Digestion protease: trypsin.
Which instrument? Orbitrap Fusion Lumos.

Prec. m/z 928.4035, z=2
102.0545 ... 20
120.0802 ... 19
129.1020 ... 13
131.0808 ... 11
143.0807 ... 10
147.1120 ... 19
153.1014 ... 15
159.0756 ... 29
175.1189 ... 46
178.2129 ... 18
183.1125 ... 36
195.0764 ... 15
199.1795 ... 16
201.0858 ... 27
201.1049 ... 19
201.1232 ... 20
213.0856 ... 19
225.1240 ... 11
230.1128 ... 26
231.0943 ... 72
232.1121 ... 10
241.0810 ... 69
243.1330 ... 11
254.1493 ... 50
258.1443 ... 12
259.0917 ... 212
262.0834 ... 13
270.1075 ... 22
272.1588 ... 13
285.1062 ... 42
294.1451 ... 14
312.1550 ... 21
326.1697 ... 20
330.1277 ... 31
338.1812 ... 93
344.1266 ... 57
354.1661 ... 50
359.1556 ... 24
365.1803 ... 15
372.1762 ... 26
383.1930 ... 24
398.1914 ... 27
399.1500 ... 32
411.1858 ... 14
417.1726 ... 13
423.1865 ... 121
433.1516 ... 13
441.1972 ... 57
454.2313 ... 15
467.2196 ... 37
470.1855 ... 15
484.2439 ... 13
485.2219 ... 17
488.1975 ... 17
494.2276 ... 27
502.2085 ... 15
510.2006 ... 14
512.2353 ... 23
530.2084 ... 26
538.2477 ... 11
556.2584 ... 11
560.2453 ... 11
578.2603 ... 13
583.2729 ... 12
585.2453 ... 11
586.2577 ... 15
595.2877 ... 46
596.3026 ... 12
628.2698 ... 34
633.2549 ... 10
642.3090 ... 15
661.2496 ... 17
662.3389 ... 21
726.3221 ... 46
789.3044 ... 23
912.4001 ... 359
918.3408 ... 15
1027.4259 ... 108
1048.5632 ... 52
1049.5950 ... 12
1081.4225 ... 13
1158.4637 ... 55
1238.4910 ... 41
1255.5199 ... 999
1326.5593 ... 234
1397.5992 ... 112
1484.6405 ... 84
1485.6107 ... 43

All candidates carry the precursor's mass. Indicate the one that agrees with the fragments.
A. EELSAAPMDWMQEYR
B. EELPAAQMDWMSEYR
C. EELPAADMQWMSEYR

The answer is A. The number of matched b and y ions is 15 for A, 6 for B and 7 for C.

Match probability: 99%
Peak assignments: 102.0545 (a1), 131.0808 (internal SA-CO), 143.0807 (internal AA), 159.0756 (internal SA), 175.1189 (y1), 183.1125 (internal LS-H2O), 201.1232 (internal LS), 225.1240 (internal EL-H2O), 230.1128 (internal SAA), 231.0943 (a2), 241.0810 (b2-H2O), 243.1330 (internal EL), 254.1493 (internal LSA-H2O), 259.0917 (b2), 272.1588 (internal LSA), 338.1812 (y2), 344.1266 (internal PMD), 354.1661 (b3-H2O), 372.1762 (b3), 433.1516 (internal MDW), 441.1972 (b4-H2O), 467.2196 (y3), 512.2353 (b5-H2O), 530.2084 (internal PMDW), 578.2603 (y4-NH3), 583.2729 (b6-H2O), 595.2877 (y4), 628.2698 (y9 2+), 661.2496 (internal PMDWM), 726.3221 (y5), 789.3044 (internal PMDWMQ), 912.4001 (y6), 1027.4259 (y7), 1158.4637 (y8), 1238.4910 (y9-NH3), 1255.5199 (y9), 1326.5593 (y10), 1397.5992 (y11), 1484.6405 (y12)